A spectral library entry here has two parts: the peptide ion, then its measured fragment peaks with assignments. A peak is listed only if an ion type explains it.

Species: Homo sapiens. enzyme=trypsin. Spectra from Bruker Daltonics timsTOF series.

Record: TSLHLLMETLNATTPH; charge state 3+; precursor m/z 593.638
253.13 104 y2
368.68 107 y7-NH3++
377.20 178 y7++
439.23 102 b4
455.22 171 y4
504.76 251 b9-H2O++
513.76 67 b9++
526.26 336 y5
552.31 294 b5
570.30 114 b10++
618.32 75 b11-H2O++
622.30 89 y6-H2O
623.28 105 y6-NH3
640.30 999 y6
662.84 140 b12++
665.39 730 b6
736.35 67 y7-NH3
753.38 161 y7
768.44 65 a7
796.44 332 b7
925.47 299 b8
1008.51 245 b9-H2O
1026.53 263 b9
1139.60 65 b10
Estimated confidence: very high, 99%